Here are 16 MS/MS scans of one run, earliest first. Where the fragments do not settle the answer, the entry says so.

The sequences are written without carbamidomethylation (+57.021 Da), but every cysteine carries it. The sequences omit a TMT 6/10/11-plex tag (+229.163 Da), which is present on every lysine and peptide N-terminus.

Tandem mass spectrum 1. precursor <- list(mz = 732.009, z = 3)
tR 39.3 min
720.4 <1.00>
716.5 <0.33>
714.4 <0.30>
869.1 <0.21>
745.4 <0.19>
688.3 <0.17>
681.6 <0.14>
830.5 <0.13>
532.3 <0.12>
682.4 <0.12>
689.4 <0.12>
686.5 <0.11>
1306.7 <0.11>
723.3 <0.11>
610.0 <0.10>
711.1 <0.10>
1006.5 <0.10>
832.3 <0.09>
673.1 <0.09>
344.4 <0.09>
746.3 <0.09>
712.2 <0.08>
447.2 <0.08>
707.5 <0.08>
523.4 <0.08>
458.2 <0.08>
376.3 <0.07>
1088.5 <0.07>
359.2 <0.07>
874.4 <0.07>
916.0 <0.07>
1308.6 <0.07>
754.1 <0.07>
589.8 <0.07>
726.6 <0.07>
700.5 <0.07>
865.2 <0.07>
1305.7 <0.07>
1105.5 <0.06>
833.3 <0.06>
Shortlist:
#1 NPSSAGSWN(deam)SGSSGPGSTGNR: fairly confident
PTMs: deamidation on N9
Formula: C85[13C]4H137N28[15N]O36
Theoretical neutral mass: 2192.9886 Da
Observed mass: 2193.005 Da
Interpreted peaks: 716.5 is b13-H2O++, 745.4 is y8, 688.3 is y7, 681.6 is b12++, 830.5 is b7, 532.3 is y12++, 686.5 is b5, 610.0 is b10++, 832.3 is y9, 673.1 is b12-H2O++, 344.4 is b1, 746.3 is y8 isotope, 447.2 is y4, 523.4 is y12-H2O++, 874.4 is b17++, 916.0 is b18-H2O++, 754.1 is b14++, 589.8 is y13++, 833.3 is y9 isotope

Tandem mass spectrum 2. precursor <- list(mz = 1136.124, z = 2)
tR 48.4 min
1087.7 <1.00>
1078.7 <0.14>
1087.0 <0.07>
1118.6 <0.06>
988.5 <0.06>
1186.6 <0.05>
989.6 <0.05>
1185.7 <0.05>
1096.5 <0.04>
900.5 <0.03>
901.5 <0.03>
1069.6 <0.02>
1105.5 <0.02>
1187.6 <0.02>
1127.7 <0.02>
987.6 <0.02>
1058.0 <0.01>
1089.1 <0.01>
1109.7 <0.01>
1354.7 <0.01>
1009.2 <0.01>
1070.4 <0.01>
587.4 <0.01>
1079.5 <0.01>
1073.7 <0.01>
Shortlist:
#1 KSSTGS(ph)PTSPLNAEK: tentative
#2 KSS(ph)TGSPTSPLNAEK: doubtful
#3 KS(ph)STGSPTSPLNAEK: doubtful
#4 KSST(ph)GSPTSPLNAEK: doubtful
Observed mass: 2270.233 Da
Interpreted peaks, taking the likeliest candidate: 988.5 is b6-H3PO4, 1186.6 is b8-H3PO4, 1185.7 is y9, 900.5 is y6, 1069.6 is b6-NH3, 1187.6 is b8-H3PO4 isotope, 1354.7 is b9-NH3, 1070.4 is b6-NH3 isotope, 587.4 is b1

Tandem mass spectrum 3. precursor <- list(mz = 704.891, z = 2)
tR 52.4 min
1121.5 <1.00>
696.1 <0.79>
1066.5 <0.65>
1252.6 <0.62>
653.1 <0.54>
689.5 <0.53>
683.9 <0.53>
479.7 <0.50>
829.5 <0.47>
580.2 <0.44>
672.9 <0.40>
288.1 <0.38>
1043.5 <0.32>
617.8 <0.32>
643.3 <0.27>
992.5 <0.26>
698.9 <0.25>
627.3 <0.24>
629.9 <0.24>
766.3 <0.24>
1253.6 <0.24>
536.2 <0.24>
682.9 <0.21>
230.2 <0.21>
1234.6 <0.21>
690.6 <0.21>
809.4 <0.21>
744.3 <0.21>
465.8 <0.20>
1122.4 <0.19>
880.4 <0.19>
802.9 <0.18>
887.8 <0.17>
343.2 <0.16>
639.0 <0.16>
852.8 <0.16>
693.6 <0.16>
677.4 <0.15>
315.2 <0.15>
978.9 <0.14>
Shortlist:
#1 ITAQGQ(deam)YELR: confident
PTMs: deamidation on Q6
Formula: C59[13C]4H102N15[15N]O20
Theoretical neutral mass: 1407.7561 Da
Observed mass: 1407.767 Da
Interpreted peaks: 1121.5 is b8, 696.1 is p-H2O++, 1066.5 is y9, 829.5 is b6, 580.2 is y4, 288.1 is y2, 643.3 is b4, 992.5 is b7, 766.3 is y6, 1234.6 is b9, 1122.4 is b8 isotope, 343.2 is b1, 315.2 is a1

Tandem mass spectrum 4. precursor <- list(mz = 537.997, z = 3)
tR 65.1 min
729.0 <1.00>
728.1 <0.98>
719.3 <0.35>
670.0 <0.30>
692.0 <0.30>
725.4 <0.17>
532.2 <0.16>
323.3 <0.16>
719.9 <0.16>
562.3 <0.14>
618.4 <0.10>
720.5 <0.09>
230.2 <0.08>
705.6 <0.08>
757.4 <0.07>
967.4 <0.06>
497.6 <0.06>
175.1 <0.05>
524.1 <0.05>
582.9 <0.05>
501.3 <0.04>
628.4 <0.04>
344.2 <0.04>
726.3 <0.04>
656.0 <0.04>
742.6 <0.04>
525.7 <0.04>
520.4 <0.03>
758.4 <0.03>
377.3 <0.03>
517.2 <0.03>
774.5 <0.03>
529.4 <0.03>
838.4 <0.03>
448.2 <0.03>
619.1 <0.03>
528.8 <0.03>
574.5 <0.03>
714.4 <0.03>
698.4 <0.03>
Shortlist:
#1 FANYIE(me)KVR: leaning
Observed mass: 1610.969 Da
Interpreted peaks: 719.3 is b8++, 670.0 is b7++, 725.4 is b4, 532.2 is p-H2O+++, 562.3 is b3, 618.4 is y8++, 175.1 is y1, 582.9 is y7++, 726.3 is b4 isotope, 377.3 is b1, 774.5 is y4, 838.4 is b5, 448.2 is b2

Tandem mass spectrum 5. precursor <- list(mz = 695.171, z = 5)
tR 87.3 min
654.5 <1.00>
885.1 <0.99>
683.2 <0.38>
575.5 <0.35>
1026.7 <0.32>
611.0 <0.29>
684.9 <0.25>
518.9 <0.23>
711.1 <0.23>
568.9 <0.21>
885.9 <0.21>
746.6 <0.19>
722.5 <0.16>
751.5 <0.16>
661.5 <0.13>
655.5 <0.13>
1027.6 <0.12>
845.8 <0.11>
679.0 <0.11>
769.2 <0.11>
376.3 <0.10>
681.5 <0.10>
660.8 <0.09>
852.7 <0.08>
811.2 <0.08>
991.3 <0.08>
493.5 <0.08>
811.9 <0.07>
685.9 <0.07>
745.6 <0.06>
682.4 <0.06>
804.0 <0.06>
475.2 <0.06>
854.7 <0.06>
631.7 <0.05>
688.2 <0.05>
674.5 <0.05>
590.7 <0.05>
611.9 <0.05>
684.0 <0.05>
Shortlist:
#1 VADALTNAVAHVDDM(ox)PN(deam)ALSALSDLHAHK: leaning
#2 VADALTN(deam)AVAHVDDM(ox)PNALSALSDLHAHK: doubtful
Observed mass: 3470.819 Da
Interpreted peaks, taking the likeliest candidate: 654.5 is y10++, 885.1 is b15++, 575.5 is y8++, 1026.7 is b18++, 611.0 is y9++, 518.9 is y7++, 711.1 is y11++, 568.9 is y14+++, 746.6 is y12++, 376.3 is y1, 681.5 is b5-H2O, 852.7 is y14++, 811.2 is b14++, 804.0 is y13++, 475.2 is y6++

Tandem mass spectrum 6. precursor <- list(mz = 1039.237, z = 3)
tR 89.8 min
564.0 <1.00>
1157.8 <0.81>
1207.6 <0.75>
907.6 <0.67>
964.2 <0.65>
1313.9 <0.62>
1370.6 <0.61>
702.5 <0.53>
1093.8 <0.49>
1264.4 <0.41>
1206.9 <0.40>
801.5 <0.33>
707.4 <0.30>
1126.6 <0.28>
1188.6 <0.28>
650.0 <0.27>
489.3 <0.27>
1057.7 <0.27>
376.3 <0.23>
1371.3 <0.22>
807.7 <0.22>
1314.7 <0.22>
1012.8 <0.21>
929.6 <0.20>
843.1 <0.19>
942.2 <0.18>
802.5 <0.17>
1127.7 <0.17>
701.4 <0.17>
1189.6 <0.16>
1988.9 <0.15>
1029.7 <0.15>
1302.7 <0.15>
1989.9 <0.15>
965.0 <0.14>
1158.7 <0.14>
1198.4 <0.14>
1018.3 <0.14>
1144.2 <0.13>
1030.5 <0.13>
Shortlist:
#1 KN(deam)PGVGNGDDEAAELMQQVNVLK at M+1: tentative
#2 KNPGVGN(deam)GDDEAAELMQ(deam)QVNVLK: doubtful
#3 KN(deam)PGVGNGDDEAAELMQ(deam)QVNVLK: doubtful
Observed mass: 3114.689 Da (M+1 peak)
Interpreted peaks, taking the likeliest candidate: 564.0 is b7++, 1157.8 is b18++, 907.6 is b14++, 964.2 is b15++, 1313.9 is b21++, 1370.6 is b22++, 702.5 is y4 or b2, 1093.8 is b17++, 1264.4 is b20++ or y22++, 1206.9 is b19++ or y21++, 801.5 is y5, 707.4 is b10++, 1126.6 is b7, 1188.6 is y8, 650.0 is b9++, 489.3 is y2, 1057.7 is y7, 376.3 is y1, 807.7 is b12++, 1012.8 is b6, 929.6 is y6, 843.1 is b13++, 802.5 is y5 isotope, 1127.7 is b7 isotope, 1189.6 is y8 isotope, 1988.9 is y16, 1029.7 is b16++, 1989.9 is y16 isotope

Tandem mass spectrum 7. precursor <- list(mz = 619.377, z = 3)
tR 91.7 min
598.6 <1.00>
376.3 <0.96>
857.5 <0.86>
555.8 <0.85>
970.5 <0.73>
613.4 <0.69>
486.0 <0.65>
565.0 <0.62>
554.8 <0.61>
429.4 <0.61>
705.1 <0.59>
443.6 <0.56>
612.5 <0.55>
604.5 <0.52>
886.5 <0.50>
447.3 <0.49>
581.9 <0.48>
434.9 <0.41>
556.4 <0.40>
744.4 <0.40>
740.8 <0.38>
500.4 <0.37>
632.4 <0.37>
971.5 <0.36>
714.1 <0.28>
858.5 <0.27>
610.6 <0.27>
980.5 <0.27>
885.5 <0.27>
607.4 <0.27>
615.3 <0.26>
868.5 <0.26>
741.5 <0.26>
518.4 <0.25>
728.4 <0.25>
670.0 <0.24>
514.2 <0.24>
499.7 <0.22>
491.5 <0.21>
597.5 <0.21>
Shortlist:
#1 QSLGELIGTLN(-nh3)AAK: leaning
Observed mass: 1855.109 Da
Interpreted peaks: 376.3 is y1, 857.5 is b6, 555.8 is b9-H2O++, 970.5 is b7, 613.4 is p-H2O+++, 486.0 is b7++, 565.0 is b9++, 443.6 is y7++, 612.5 is b10-H2O++ or y10-H2O++, 886.5 is y7, 447.3 is y2, 744.4 is b5, 740.8 is b13++, 500.4 is y8++ or y3-H2O, 971.5 is b7 isotope, 858.5 is b6 isotope, 615.3 is y4 or b4, 868.5 is y7-H2O, 518.4 is y3, 728.4 is y5, 670.0 is b11++, 514.2 is b8++, 491.5 is y8-H2O++

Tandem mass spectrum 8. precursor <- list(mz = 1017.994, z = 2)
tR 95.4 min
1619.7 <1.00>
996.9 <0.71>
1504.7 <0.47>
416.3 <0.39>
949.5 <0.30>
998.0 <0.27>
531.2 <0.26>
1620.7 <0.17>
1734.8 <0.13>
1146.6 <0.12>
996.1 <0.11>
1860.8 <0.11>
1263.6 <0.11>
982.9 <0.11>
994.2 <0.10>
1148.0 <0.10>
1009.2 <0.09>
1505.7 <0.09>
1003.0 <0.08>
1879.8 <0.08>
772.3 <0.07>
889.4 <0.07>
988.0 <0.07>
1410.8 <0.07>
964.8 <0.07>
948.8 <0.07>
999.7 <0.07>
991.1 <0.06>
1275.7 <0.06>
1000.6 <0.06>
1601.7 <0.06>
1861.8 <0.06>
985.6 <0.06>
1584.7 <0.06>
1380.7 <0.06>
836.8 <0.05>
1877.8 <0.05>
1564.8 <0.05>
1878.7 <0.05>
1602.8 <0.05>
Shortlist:
#1 AN(deam)DTQEFNLSAYFER: confident
PTMs: deamidation on N2
Formula: C87[13C]4H132N21[15N]O31
Theoretical neutral mass: 2033.9533 Da
Observed mass: 2033.973 Da
Interpreted peaks: 1619.7 is y13, 1504.7 is y12, 416.3 is b2, 531.2 is b3, 1620.7 is y13 isotope, 1734.8 is y14, 1146.6 is y9, 1860.8 is b14, 1263.6 is b9, 1009.2 is p-H2O++, 1505.7 is y12 isotope, 772.3 is y6, 889.4 is b6, 1275.7 is y10, 1601.7 is y13-H2O, 1861.8 is b14 isotope, 1584.7 is b12

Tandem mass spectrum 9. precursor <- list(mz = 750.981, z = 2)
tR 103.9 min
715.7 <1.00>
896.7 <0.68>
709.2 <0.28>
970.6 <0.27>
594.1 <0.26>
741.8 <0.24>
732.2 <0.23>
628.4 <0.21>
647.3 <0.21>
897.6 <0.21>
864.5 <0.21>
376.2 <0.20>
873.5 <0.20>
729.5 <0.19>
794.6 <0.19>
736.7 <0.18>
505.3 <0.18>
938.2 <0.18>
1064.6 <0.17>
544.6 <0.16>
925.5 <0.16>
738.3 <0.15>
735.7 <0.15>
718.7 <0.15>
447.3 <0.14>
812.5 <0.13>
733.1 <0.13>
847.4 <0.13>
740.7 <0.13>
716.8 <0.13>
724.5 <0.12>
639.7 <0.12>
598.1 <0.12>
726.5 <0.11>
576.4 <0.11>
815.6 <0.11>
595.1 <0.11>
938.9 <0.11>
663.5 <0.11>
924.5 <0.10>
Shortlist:
#1 AVLDALLE(me)GK: doubtful
Observed mass: 1499.947 Da
Interpreted peaks: 741.8 is p-H2O++, 628.4 is b4, 376.2 is y1, 873.5 is y6, 794.6 is b6-H2O, 925.5 is b7, 812.5 is b6, 576.4 is y3

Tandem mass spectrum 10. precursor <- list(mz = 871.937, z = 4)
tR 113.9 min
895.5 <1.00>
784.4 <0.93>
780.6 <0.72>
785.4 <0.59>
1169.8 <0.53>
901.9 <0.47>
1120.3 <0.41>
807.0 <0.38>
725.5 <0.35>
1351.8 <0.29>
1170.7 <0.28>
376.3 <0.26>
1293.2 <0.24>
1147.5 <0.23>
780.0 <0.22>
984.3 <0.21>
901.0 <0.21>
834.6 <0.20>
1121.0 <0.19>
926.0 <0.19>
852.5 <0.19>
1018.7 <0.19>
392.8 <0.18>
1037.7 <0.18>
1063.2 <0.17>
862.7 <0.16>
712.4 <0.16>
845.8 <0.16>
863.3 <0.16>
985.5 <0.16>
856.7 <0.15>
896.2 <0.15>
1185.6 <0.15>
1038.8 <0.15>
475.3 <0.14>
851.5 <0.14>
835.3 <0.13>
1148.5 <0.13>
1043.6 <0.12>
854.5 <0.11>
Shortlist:
#1 VPDGLPSALEQLYMEHN(deam)NVYTVPDSYFR: tentative
#2 VPDGLPSALEQLYMEHNN(deam)VYTVPDSYFR: doubtful
Observed mass: 3483.719 Da
Interpreted peaks, taking the likeliest candidate: 895.5 is b7, 784.4 is y6, 785.4 is y6 isotope, 1169.8 is b19++, 1120.3 is b18++, 807.0 is y13++ or b13++, 725.5 is b12++, 1147.5 is y9, 984.3 is y8, 1018.7 is y16++, 392.8 is y6++, 1063.2 is b17++, 985.5 is y8 isotope, 1148.5 is y9 isotope

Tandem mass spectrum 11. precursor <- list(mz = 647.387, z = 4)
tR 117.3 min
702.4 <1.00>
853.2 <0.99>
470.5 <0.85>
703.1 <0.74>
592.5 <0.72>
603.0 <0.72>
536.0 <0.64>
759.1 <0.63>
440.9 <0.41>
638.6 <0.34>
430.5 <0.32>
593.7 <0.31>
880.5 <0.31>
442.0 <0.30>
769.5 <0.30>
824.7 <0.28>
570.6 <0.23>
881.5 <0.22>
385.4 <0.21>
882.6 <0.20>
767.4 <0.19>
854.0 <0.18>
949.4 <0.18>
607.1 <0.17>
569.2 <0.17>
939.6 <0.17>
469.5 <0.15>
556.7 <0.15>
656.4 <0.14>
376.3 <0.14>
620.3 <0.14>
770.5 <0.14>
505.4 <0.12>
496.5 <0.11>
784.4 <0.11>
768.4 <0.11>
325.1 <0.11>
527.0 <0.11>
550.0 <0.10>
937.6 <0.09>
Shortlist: not identified
Observed mass: 2585.519 Da

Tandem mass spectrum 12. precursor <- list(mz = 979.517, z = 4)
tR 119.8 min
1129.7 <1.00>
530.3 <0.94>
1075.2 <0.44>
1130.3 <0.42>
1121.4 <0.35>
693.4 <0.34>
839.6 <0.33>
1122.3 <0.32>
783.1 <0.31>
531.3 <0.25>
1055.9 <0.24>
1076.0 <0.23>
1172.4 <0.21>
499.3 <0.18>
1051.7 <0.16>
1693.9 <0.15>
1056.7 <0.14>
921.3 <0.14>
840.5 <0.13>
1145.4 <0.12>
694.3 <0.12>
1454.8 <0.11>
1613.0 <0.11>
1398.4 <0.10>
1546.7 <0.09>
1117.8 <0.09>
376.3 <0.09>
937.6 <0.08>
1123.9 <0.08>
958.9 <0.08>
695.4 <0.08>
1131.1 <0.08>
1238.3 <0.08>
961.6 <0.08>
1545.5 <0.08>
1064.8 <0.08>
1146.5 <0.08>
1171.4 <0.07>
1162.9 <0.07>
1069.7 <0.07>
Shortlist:
#1 GLVPVLENSQGQLIYESAITCEYLDEAYPGK: fairly confident
PTMs: only the fixed ones
Formula: C170[13C]8H278N38[15N]2O56S
Theoretical neutral mass: 3914.0065 Da
Observed mass: 3914.039 Da
Interpreted peaks: 530.3 is y3, 1121.4 is b19++, 693.4 is y4, 839.6 is b14++, 783.1 is b13++, 531.3 is y3 isotope, 499.3 is b3, 1051.7 is b8, 921.3 is b15++, 694.3 is y4 isotope, 376.3 is y1, 937.6 is b7, 1064.8 is b18++, 1162.9 is b20-H2O++

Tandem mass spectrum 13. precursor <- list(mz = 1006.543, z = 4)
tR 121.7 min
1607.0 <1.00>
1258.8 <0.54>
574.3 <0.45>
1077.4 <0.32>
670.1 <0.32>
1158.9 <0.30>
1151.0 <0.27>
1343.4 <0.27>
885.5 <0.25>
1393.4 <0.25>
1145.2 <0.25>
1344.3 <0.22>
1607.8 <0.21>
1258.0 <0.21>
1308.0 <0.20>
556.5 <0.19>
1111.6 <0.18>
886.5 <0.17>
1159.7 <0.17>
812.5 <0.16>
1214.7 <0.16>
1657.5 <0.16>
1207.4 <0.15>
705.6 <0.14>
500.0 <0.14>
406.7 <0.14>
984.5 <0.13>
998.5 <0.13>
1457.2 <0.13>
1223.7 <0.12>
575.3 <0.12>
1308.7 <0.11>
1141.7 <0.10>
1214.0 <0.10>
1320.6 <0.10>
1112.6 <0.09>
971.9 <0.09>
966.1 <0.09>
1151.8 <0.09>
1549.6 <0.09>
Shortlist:
#1 LEIGQDLIQVAVAQYADTVRPEFYFN(deam)THPTK: tentative
#2 LEIGQDLIQVAVAQ(deam)YADTVRPEFYFNTHPTK: doubtful
Observed mass: 4022.143 Da
Interpreted peaks, taking the likeliest candidate: 574.3 is y3, 1077.4 is y16++, 670.1 is b10++, 1158.9 is y17++, 1343.4 is y21++, 885.5 is b6, 1258.0 is y19++, 1308.0 is y20++, 556.5 is b8++ or y3-H2O, 1111.6 is b8, 886.5 is b6 isotope, 812.5 is y5, 1207.4 is b20++, 705.6 is b11++, 500.0 is b7++, 406.7 is y5++, 998.5 is b7, 1457.2 is y23++, 575.3 is y3 isotope, 1320.6 is b22++ or b10-H2O, 1112.6 is b8 isotope, 971.9 is b16++ or y23+++

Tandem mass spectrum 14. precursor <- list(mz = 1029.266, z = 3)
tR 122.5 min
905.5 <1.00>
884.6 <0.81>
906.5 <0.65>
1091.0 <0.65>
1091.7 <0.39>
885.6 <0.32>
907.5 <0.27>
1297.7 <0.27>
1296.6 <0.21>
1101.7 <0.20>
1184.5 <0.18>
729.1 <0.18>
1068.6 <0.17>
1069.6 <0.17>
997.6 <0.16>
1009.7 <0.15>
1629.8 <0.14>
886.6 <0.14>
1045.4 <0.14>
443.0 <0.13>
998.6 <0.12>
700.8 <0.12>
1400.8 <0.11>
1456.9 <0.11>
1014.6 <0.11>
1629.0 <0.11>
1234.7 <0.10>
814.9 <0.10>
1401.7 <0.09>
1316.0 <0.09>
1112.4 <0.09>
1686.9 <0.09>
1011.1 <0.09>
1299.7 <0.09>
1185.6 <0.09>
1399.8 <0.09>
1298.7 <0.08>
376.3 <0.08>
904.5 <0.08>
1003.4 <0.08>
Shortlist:
#1 SYAVVGVPPDIMGIGPAYAIPVALQK at M+1: leaning
Observed mass: 3084.776 Da (M+1 peak)
Interpreted peaks: 905.5 is b7, 884.6 is y6, 906.5 is b7 isotope, 1091.0 is y19++, 885.6 is y6 isotope, 729.1 is y12++, 1068.6 is y8, 997.6 is y7, 443.0 is y6++, 998.6 is y7 isotope, 1456.9 is y12, 1629.0 is b14, 1234.7 is b23++, 814.9 is b14++, 1399.8 is y11, 376.3 is y1

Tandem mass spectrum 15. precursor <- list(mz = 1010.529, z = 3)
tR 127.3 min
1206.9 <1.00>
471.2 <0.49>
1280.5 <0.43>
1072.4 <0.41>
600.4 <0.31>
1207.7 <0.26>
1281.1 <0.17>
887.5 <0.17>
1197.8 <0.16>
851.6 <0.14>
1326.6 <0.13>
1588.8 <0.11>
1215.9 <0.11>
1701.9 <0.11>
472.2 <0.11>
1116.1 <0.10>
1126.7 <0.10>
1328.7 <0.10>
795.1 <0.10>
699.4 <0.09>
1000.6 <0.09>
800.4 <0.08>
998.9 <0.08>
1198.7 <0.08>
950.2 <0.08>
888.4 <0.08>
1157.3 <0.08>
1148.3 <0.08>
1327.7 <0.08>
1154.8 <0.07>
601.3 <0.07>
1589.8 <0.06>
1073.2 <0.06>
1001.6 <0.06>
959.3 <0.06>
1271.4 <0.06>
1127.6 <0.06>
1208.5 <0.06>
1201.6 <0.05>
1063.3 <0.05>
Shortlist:
#1 VFQSSANYAEN(deam)FIQSIISTVEPAQR: fairly confident
#2 VFQSSAN(deam)YAENFIQSIISTVEPAQR: doubtful
PTMs: deamidation on N11
Formula: C132[13C]4H210N33[15N]O44
Theoretical neutral mass: 3028.5345 Da
Observed mass: 3028.565 Da
Interpreted peaks, taking the likeliest candidate: 1206.9 is b20-H2O++, 471.2 is y4, 1280.5 is b21++, 1072.4 is b17++, 600.4 is y5, 887.5 is y8, 1197.8 is b9, 851.6 is b13++, 1326.6 is b10, 1588.8 is b12 or y14, 1215.9 is b20++, 1701.9 is b13, 472.2 is y4 isotope, 1126.7 is b8 or y20++, 1328.7 is y12, 795.1 is y14++ or b12++, 699.4 is y6, 1000.6 is y9, 800.4 is y7, 1198.7 is b9 isotope, 950.2 is b15-H2O++, 888.4 is y8 isotope, 1157.3 is b19-H2O++, 1327.7 is b10 isotope, 601.3 is y5 isotope, 1001.6 is y9 isotope, 959.3 is b15++, 1063.3 is b17-H2O++

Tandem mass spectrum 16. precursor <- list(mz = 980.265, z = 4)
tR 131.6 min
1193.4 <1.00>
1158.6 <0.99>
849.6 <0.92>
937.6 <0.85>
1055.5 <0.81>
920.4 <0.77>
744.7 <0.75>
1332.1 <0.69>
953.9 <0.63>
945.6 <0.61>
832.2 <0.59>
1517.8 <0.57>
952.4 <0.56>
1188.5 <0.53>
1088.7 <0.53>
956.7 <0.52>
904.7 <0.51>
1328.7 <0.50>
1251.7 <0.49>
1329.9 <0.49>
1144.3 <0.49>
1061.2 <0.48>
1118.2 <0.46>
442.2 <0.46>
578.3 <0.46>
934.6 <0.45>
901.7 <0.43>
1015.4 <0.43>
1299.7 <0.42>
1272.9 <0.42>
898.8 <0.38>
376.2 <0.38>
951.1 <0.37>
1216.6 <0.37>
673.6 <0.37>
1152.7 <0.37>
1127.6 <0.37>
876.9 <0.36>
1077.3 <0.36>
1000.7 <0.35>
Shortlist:
#1 FQSAAIGALQEASEAYLVGLFEDTNLCAIHAK plus a sodium ion in place of a proton (+21.982 Da), site not determined: doubtful
Observed mass: 3917.031 Da
Interpreted peaks: 1332.1 is b23++, 1088.7 is b9, 1251.7 is y20++, 901.7 is y22+++, 376.2 is y1, 1216.6 is b10

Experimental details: The origin of the sample is Homo sapiens. Proteomic profiling of formalin-fixed paraffin-embedded tumour specimens from 321 soft tissue sarcoma patients across 11 histological subtypes, to find molecular subgroups and prognostic signatures. Samples were multiplexed with TMT 11-plex alongside a pooled reference channel and fractionated, so each run holds a mix of patients. FFPE deparaffinisation, heat lysis, FASP trypsin digestion, TMT 11-plex labelling with pooled reference (131C), high-pH reversed-phase fractionation into 10 fractions, nanoLC on C18 50 cm, Orbitrap Fusion Lumos SPS-MS3. Sample conditions: material: formalin-fixed paraffin-embedded tumour tissue; clinical group: soft tissue sarcoma; mixed: 10 sarcoma patient samples plus pooled reference; fraction: high-pH fraction 04. Enzyme used for proteolysis: trypsin. For these measurements the instrument was Orbitrap Fusion Lumos and fragmentation was done by CID. MS2 resolution: low (0.5 m/z tolerance).